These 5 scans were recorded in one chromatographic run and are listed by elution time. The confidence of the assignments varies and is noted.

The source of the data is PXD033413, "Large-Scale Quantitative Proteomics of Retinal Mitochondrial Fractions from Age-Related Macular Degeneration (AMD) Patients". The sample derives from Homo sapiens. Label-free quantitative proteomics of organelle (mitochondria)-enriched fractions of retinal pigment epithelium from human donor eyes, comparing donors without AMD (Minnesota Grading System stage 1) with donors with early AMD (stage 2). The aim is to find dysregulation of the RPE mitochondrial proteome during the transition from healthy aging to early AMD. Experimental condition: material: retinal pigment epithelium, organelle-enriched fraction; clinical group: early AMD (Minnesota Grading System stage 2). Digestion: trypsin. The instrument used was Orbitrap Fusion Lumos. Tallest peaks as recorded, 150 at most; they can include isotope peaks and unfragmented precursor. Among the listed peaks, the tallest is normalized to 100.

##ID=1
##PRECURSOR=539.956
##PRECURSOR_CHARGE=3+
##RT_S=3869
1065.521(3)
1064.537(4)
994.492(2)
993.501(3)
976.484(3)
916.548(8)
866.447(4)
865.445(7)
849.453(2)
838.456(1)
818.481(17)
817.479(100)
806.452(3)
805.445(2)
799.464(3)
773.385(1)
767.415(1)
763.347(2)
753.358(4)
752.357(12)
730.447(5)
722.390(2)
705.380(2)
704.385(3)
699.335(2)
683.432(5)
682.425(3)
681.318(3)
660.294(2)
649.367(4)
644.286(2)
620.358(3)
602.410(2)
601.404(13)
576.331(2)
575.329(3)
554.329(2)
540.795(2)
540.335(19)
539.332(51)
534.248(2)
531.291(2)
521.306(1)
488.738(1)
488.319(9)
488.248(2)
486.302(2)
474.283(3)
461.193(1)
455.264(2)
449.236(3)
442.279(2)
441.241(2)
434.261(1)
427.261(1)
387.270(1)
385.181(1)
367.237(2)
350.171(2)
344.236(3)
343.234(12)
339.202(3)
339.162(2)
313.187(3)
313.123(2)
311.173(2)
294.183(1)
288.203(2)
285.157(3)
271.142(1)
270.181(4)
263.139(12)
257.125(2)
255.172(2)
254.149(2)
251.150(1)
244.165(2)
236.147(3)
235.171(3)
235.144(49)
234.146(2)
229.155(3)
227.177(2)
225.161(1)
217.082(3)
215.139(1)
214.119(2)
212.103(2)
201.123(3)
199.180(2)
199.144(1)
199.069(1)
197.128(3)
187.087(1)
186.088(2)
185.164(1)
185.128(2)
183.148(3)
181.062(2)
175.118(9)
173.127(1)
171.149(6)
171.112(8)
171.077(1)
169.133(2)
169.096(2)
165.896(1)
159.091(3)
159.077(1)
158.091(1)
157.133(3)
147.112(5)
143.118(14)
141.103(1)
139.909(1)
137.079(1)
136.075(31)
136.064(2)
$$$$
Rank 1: unknown

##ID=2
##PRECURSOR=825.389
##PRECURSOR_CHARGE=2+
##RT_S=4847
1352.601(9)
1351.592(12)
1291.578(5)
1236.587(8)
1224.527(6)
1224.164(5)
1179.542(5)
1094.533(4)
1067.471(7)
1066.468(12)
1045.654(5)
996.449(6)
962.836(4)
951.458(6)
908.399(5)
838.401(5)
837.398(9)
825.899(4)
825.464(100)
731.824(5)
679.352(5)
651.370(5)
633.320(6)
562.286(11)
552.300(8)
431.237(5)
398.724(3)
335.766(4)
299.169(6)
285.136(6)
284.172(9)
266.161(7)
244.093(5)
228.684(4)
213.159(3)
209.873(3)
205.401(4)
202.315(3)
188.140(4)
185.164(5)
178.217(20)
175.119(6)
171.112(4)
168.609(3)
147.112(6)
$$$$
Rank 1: LGQN[+0.9840]GLDNGFAMFHK (prob. 90%)
Modified residues: deamidation on N4 | Explained intensity: 38% | Backbone bonds with an ion: 12 of 14 | Protein: Peroxisomal acyl-coenzyme A oxidase 3 (ACOX3, O15254) | Protein positions: 251-265 | Residues the ladder does not order: L1-G2, G9-F10
Fragment ions: y1+ 147.112, y2+ 284.172, y3+ 431.237, y4+ 562.286, y5+ 633.320, y7+ 837.398, y8+ 951.458, y9+ 1066.468, y10+ 1179.542, y11+ 1236.587, y12+ 1351.592, b2+ 171.112, b3+ 299.169, y2-H2O+ 266.161, y13-NH3++ 731.824, internal-QN[+0.9840] 244.093, y7+ isotope 838.401, y9+ isotope 1067.471, y12+ isotope 1352.601

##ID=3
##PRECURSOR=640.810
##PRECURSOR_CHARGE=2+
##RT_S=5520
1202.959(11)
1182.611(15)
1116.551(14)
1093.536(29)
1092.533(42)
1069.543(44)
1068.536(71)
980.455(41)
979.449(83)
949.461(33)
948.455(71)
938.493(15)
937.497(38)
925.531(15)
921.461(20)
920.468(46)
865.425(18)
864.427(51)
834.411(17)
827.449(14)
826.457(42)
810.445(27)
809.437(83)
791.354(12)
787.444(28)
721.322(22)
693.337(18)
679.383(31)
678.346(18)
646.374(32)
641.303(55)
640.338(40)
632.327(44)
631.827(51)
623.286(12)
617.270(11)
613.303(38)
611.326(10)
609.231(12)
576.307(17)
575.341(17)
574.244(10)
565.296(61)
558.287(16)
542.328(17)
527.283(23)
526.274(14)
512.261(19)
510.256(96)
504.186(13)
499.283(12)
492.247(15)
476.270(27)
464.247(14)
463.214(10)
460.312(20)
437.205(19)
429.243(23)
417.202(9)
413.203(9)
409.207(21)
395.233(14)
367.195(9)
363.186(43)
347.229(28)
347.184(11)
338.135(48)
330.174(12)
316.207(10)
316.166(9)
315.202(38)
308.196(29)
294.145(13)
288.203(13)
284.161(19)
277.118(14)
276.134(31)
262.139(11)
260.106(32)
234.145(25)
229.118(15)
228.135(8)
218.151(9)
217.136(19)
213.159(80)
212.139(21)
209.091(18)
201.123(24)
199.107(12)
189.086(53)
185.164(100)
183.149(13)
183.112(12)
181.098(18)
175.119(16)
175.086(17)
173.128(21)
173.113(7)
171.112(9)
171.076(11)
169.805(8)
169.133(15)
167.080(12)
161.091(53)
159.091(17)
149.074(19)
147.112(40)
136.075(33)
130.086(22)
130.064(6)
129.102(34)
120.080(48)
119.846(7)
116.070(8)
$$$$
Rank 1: TSLDWW[+15.9949]ITDK (prob. 70%)
Fragment ions: y1+ 147.112, y2+ 262.139, y3+ 363.186, y4+ 476.270, y5+ 678.346, y6+ 864.427, y7+ 979.449, y8+ 1092.533, b2+ 189.086, y1-H2O+ 129.102, y1-NH3+ 130.086, b2-H2O+ 171.076, b3-H2O+ 284.161, a2+ 161.091, immonium W 159.091, y6+ isotope 865.425, y7+ isotope 980.455, y8+ isotope 1093.536

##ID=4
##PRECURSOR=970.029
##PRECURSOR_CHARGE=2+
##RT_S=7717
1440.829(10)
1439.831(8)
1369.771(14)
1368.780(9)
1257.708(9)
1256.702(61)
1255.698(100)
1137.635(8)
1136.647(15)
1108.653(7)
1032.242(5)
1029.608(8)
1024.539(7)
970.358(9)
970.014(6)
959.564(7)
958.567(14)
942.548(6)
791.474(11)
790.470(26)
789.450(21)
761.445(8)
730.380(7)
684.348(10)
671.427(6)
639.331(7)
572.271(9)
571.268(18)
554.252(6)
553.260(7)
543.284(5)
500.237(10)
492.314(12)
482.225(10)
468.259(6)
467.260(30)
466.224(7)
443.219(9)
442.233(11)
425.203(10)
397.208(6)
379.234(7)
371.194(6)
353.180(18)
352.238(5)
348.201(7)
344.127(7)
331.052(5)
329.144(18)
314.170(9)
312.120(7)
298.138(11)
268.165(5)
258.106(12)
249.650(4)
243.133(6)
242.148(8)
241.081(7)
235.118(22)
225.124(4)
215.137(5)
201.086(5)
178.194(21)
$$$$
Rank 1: ELQEALPEAPAPLLPHIT (prob. 99%)
Modified residues: none | Explained intensity: 70% | Backbone bonds with an ion: 9 of 17 | Protein: Bcl-2-like protein 13 (BCL2L13, Q9BXK5) | Protein positions: 333-350 | Residues the ladder does not order: E1-L2, P7-E8, P10-A11, P12-L14, P15-T18
Fragment ions: y4+ 467.260, y7+ 790.470, y9+ 958.567, y10+ 1029.608, y12+ 1255.698, y13+ 1368.780, y14+ 1439.831, b2+ 243.133, b3+ 371.194, b4+ 500.237, b5+ 571.268, b6+ 684.348, b2-H2O+ 225.124, b3-H2O+ 353.180, b4-H2O+ 482.225, b5-H2O+ 553.260, b5-NH3+ 554.252, a2+ 215.137, internal-EA 201.086, internal-PH 235.118, internal-LQ 242.148, internal-QE 258.106, internal-PEA 298.138, internal-EAL 314.170, internal-QEA 329.144, internal-LPH 348.201, internal-PAPL 379.234, internal-PEAPA 466.224, internal-PAPLL 492.314, y4+ isotope 468.259, b5+ isotope 572.271, y7+ isotope 791.474, y9+ isotope 959.564, y12+ isotope 1256.702, y12+ 2nd isotope 1257.708, y14+ isotope 1440.829

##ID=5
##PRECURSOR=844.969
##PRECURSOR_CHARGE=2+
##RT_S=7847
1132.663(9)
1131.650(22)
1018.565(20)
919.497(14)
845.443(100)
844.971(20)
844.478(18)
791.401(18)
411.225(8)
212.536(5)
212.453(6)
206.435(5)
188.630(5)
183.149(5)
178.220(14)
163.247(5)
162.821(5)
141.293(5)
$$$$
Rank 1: FPEAIIVKPSDIFGR (prob. 90%)
Modified residues: none | Explained intensity: 36% | Backbone bonds with an ion: 4 of 14 | Protein: NADH dehydrogenase [ubiquinone] 1 alpha subcomplex subunit 9, mitochondrial (NDUFA9, Q16795) | Protein positions: 195-209 | Residues the ladder does not order: F1-I5, P9-R15
Fragment ions: y7+ 791.401, y8+ 919.497, y9+ 1018.565, y10+ 1131.650, precursor++ 844.971, internal-PEAI 411.225